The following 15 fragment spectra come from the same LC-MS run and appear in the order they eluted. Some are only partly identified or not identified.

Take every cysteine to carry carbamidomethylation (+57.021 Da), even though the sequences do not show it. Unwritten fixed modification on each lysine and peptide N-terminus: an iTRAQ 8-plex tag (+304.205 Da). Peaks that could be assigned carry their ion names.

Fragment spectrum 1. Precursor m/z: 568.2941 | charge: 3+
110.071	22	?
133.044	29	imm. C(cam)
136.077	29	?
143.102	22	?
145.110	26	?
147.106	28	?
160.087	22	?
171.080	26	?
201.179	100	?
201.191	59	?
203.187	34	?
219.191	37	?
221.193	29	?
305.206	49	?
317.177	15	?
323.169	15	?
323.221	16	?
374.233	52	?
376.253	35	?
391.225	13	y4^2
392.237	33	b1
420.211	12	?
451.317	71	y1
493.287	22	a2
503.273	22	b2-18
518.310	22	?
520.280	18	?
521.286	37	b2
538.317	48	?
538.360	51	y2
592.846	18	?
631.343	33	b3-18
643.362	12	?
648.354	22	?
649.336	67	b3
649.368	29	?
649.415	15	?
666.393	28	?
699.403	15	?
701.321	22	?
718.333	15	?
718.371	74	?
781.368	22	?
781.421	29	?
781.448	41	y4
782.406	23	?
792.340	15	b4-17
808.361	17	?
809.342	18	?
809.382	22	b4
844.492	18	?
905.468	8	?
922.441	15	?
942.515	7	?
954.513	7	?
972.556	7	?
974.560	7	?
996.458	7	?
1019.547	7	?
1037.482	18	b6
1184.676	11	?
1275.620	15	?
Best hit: SEQCLDQSK, 98%
Formula: C56[13C]14H119N19[15N]2O25S

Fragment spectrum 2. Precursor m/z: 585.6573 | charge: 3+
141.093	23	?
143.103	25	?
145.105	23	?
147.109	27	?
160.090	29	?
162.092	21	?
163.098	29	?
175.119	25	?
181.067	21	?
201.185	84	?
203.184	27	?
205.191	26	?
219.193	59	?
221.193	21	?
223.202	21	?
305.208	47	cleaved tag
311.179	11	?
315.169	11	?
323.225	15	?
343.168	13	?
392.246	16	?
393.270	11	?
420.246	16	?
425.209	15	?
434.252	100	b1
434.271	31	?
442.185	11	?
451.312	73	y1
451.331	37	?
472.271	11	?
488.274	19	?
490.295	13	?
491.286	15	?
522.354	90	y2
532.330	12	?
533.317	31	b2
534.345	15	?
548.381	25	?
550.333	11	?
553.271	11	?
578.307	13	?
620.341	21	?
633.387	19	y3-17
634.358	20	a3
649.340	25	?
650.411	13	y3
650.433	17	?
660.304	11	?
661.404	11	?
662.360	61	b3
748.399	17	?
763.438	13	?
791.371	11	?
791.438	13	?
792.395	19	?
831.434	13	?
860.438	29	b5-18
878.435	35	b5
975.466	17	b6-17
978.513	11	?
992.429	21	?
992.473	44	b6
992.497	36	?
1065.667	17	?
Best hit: EVEESNLQAK, 98%
Formula: C61[13C]14H127N19[15N]2O26

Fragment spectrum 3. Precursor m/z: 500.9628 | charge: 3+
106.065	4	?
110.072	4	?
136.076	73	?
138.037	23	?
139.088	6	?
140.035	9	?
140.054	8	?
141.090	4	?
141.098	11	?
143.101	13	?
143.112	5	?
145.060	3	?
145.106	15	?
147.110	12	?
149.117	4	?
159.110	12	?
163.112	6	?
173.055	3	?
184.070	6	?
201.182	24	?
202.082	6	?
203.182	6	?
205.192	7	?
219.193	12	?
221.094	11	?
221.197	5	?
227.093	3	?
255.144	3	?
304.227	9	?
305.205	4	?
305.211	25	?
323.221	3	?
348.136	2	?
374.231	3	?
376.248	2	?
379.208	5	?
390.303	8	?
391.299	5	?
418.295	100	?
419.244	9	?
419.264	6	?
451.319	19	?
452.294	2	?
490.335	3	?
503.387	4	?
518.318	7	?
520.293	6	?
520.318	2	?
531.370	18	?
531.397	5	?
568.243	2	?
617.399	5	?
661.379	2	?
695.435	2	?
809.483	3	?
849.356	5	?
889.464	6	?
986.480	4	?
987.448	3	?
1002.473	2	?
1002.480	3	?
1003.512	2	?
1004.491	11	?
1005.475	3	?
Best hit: no reliable match

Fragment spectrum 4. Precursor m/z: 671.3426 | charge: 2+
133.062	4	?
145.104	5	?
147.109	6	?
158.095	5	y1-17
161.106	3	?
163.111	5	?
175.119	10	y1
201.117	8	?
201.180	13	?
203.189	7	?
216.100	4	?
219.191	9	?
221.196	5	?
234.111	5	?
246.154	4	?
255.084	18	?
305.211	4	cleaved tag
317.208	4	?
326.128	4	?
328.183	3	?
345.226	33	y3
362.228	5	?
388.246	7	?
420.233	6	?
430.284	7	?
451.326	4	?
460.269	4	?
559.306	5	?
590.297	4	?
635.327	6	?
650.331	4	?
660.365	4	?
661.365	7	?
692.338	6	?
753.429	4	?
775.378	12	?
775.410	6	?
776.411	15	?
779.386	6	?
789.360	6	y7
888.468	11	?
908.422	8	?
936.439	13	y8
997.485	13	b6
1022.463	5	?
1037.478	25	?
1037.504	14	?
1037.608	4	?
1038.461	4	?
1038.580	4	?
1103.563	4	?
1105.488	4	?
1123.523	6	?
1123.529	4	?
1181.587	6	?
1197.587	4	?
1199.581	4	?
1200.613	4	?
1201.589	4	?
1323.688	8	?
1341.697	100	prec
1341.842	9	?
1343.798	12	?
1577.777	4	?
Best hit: TFAEEDIGR, 60%; other, 40%
Probable second peptide in the scan: DSQGSENTLDTEALAR (3+, m/z 671.00): y2 246.154, b3 635.327, y6 660.365, b5 779.386, b6 908.422, b7 1022.463, y10 1103.563, b8 1123.523

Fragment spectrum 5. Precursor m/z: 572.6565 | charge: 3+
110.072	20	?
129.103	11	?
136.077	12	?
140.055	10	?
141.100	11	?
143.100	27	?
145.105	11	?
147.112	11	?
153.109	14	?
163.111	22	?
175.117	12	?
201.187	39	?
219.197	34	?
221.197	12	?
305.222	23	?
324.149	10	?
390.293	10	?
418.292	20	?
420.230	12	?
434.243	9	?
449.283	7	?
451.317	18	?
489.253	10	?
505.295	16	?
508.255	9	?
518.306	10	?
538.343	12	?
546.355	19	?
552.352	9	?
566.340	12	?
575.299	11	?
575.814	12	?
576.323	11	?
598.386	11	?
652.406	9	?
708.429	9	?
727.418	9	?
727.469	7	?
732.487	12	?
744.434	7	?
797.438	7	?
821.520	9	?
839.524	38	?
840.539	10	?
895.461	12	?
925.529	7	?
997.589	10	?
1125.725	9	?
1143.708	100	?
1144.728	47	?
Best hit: not identified

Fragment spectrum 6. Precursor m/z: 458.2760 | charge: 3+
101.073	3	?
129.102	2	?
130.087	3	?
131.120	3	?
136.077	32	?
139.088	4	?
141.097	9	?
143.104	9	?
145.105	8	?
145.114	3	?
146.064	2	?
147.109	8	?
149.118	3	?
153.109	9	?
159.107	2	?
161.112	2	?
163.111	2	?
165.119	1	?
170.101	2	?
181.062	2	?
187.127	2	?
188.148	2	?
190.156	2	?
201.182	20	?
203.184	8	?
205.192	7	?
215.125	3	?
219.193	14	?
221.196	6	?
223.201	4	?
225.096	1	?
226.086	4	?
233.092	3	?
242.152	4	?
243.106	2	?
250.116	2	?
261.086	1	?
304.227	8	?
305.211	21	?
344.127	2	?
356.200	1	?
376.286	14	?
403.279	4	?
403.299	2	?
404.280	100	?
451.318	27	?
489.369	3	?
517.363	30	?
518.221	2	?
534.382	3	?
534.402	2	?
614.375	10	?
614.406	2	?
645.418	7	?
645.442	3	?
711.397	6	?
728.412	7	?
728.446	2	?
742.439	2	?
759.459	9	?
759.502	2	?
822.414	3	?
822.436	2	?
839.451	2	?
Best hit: unidentified

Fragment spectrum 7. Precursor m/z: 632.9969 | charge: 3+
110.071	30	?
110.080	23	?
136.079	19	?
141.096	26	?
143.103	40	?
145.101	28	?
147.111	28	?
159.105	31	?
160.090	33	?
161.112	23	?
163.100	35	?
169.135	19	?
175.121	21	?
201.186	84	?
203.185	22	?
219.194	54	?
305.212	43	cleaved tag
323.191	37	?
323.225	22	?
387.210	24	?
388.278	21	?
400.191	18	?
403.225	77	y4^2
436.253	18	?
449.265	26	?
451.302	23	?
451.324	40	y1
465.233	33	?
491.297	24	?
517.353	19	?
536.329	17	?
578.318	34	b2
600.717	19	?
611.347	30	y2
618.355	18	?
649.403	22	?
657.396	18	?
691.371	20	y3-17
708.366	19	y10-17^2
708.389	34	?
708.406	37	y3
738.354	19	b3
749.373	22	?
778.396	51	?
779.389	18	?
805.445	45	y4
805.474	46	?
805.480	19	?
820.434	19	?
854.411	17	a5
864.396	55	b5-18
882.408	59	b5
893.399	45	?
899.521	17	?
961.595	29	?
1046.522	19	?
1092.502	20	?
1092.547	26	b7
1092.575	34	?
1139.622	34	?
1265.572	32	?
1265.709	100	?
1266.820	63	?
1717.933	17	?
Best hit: CLCGSPLPPCK, 98%
Formula: C67[13C]14H137N21[15N]2O22S3
Source protein: Leucine-rich repeat-containing N-terminal plant-type domain-containing protein (Ahy_A03g010486, A0A445DM99)
Taxon: Arachis hypogaea

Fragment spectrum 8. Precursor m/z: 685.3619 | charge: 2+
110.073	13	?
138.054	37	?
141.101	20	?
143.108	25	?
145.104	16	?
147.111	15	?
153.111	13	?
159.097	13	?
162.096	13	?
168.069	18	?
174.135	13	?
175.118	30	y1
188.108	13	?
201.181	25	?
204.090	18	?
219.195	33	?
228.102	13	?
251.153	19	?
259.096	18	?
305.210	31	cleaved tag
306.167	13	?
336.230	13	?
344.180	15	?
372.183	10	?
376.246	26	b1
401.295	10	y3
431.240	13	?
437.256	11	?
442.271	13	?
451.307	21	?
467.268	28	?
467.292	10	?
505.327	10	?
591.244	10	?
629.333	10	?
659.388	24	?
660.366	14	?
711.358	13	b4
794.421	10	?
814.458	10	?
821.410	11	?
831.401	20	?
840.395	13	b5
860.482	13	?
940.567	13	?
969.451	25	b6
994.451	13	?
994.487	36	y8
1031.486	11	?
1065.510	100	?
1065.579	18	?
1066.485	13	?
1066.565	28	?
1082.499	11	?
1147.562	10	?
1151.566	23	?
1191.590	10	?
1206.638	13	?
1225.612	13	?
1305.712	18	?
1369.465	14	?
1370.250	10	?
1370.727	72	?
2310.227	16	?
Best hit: AYGDEELIR, 55%; other, 45%

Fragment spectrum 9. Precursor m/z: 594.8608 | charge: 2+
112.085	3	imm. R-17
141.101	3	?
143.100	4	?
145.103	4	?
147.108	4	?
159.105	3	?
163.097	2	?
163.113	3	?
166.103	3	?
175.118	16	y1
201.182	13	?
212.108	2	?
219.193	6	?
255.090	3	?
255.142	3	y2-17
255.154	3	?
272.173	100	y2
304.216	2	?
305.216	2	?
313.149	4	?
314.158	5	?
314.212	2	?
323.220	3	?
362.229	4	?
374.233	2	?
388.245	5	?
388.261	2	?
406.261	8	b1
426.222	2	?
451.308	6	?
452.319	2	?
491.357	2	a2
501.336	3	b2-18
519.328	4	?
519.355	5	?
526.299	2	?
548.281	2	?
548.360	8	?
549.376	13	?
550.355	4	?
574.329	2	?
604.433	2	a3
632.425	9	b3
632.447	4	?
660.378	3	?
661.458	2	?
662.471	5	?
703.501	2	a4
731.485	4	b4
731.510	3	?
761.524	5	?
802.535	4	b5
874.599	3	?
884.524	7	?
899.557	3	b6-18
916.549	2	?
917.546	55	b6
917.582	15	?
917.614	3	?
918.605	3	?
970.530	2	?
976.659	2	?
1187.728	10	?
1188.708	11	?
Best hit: TLLVADPR, 70%; other, 30%

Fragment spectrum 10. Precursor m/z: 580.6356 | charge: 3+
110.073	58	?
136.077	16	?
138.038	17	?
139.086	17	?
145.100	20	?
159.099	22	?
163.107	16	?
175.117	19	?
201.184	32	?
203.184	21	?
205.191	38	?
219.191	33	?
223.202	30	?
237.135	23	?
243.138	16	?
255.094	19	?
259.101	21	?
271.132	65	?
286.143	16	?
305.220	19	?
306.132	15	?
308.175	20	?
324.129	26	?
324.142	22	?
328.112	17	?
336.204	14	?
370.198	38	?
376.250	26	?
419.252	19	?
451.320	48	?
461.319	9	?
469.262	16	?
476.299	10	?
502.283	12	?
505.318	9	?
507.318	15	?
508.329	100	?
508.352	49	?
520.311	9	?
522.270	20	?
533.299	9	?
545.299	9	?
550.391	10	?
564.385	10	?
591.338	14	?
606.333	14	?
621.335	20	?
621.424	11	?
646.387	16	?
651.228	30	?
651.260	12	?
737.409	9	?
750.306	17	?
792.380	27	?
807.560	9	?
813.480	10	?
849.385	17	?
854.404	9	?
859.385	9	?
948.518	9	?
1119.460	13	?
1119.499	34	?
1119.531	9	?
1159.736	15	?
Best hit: no peptide assigned

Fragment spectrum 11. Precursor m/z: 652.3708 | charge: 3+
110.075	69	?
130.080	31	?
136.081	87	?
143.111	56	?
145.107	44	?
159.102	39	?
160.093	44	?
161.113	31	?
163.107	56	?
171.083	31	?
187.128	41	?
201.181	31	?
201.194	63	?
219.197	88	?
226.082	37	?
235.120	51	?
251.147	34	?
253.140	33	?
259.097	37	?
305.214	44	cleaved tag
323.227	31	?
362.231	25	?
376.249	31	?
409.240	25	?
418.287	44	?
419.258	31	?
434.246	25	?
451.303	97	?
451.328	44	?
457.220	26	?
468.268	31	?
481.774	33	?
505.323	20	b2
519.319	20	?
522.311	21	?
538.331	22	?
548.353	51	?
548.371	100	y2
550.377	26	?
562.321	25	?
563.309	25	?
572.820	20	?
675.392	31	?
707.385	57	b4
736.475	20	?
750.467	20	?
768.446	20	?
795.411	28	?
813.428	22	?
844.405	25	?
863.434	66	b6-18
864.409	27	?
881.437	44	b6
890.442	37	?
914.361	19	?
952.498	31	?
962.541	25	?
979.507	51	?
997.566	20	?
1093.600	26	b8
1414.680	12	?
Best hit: LSSDSSVLNSLPK, 65%; other, 35%

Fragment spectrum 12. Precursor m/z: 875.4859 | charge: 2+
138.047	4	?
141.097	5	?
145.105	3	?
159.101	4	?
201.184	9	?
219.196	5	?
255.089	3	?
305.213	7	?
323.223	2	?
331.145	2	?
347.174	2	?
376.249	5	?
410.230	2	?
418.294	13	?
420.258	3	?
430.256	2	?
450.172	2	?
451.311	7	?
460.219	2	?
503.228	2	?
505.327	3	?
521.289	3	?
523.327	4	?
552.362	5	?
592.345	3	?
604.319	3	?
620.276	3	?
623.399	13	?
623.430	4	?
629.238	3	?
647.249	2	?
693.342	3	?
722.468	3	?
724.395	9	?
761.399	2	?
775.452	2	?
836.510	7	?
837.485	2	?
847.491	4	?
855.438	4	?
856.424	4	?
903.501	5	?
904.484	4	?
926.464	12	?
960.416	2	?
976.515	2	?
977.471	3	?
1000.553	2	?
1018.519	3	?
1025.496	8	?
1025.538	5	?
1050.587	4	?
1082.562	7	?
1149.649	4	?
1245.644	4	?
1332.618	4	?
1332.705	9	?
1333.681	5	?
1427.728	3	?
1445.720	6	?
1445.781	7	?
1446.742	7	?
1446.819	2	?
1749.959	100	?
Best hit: unidentified

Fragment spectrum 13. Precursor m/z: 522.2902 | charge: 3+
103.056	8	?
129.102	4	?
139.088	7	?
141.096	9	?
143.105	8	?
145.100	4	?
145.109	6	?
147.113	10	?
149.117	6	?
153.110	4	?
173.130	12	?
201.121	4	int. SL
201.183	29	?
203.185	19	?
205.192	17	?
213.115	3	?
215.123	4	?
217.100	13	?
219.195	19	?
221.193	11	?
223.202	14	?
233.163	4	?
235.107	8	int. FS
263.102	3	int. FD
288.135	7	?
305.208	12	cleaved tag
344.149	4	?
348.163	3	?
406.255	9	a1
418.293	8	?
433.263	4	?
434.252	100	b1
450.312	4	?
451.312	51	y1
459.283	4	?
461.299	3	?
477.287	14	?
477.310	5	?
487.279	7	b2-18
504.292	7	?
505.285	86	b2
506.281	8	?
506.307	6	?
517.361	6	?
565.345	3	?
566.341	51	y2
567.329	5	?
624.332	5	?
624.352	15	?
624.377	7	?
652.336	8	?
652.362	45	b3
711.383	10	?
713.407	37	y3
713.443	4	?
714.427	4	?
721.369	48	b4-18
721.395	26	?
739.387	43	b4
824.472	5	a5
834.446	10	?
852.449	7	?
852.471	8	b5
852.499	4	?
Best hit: EAFSLFDK, 95%
Formula: C59[13C]14H113N15[15N]2O20

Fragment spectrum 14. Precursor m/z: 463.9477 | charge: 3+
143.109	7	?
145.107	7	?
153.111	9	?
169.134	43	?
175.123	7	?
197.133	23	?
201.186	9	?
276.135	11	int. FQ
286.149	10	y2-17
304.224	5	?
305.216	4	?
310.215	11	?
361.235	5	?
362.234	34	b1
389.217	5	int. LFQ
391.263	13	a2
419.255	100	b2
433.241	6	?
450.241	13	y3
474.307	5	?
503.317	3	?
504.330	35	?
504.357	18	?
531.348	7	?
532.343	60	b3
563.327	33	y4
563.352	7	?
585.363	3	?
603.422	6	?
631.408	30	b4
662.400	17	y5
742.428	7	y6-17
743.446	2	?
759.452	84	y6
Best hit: GGIVPVLFQR, 98%
Formula: C58[13C]7H108N17[15N]O15

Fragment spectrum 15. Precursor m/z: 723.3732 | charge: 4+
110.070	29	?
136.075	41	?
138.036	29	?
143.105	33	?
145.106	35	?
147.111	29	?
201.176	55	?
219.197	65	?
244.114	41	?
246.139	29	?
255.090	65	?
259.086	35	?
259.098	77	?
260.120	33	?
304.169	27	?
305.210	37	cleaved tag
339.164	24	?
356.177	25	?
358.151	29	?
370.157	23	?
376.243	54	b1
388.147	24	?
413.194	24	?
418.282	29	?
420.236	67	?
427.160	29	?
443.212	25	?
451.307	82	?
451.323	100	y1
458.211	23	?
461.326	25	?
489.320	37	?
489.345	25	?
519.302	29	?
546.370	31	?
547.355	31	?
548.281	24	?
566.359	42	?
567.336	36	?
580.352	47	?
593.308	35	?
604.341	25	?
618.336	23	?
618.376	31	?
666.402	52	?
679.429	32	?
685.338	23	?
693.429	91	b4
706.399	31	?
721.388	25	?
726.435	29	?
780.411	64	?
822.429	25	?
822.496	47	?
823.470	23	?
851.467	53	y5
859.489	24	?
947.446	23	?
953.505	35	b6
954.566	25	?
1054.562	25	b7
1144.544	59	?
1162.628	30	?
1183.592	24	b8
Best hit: ALGFEMTEEQINQMIADVDK, 75%; other, 25%

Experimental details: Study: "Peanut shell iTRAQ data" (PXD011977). In terms of species, the sample is from Arachis hypogaea. Enzymatic digestion was performed using trypsin. Mass spectrometer: TripleTOF 5600.